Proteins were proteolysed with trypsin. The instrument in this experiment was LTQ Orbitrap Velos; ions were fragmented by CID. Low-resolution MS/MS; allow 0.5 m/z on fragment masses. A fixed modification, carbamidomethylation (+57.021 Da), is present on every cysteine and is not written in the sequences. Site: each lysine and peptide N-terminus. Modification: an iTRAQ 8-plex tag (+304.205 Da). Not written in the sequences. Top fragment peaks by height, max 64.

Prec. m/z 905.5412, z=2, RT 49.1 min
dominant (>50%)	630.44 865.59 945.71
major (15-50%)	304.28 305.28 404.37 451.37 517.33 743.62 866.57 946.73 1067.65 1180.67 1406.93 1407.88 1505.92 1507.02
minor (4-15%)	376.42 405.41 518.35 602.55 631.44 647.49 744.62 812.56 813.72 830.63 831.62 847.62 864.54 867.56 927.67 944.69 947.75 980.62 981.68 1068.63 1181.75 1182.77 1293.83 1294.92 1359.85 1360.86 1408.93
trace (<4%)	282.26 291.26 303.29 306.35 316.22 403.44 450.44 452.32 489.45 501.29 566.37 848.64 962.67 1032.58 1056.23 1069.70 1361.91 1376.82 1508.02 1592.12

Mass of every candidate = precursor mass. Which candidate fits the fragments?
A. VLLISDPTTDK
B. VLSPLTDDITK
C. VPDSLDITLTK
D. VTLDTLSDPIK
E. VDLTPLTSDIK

Answer: A (VLLISDPTTDK).

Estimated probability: 0.99
Annotated peaks: a_1 = 376.42, b_1 = 404.37, b_1 isotope = 405.41, y_1 = 451.37, y_1 isotope = 452.32, a_2 = 489.45, b_2 = 517.33, b_2 isotope = 518.35, y_2 = 566.37, a_3 = 602.55, b_3 = 630.44, b_3 isotope = 631.44, y_9(2+) = 647.49, b_4 = 743.62, b_4 isotope = 744.62, b_5-H2O = 812.56, b_5 = 830.63, y_5-H2O = 847.62, y_5 = 865.59, y_5 isotope = 866.57, b_6-H2O = 927.67, b_6 = 945.71, b_6 isotope = 946.73, y_6-H2O = 962.67, y_6 = 980.62, y_6 isotope = 981.68, y_7 = 1067.65, y_7 isotope = 1068.63, y_8 = 1180.67, y_8 isotope = 1181.75, y_9 = 1293.83, y_9 isotope = 1294.92, b_10 = 1359.85, b_10 isotope = 1360.86, y_10 = 1406.93, y_10 isotope = 1407.88